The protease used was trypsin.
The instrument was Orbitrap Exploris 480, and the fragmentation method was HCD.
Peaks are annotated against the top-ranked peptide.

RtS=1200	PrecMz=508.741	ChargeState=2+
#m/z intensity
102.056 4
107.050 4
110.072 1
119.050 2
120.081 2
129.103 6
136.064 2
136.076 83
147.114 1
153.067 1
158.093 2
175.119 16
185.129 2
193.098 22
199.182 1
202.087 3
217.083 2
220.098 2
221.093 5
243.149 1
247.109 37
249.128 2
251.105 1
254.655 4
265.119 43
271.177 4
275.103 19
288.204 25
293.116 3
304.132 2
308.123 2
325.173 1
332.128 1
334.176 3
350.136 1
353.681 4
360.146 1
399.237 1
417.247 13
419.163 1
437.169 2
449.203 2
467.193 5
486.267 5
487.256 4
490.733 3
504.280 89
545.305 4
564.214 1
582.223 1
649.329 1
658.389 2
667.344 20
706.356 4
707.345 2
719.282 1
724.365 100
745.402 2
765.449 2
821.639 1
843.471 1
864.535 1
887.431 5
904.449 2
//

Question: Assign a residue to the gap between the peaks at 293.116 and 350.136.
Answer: Gap 57.020: glycine (G), residue mass 57.021.

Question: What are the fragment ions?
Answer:
ion	m/z
a1	102.056
imm(Y)	136.076
y1-17	158.093
y1	175.119
YG-28 internal	193.098
SE internal	217.083
YG internal	221.093
YS internal	251.105
a2	265.119
y2-17	271.177
b2-18	275.103
y2	288.204
b2	293.116
GYS internal	308.123
y5-18(2+)	325.173
b3-18	332.128
y5(2+)	334.176
b3	350.136
y6-18(2+)	353.681
y3-18	399.237
y3	417.247
GYSE internal	437.169
y4-18	486.267
y4-17	487.256
y4	504.280
b5-18	582.223
y5-18	649.329
y5	667.344
y6-18	706.356
y6-17	707.345
y6	724.365
y7	887.431

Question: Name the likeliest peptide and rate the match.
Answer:
  EYGYSEIR (confidence 99%)

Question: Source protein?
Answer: Histidine--tRNA ligase (hisS, A0A1M6IEE6, Desulfofundulus thermosubterraneus), residues 33 to 40.

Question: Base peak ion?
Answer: For m/z 724.365, the assignment is y6: the last 6 residues (GYSEIR), charge 1+.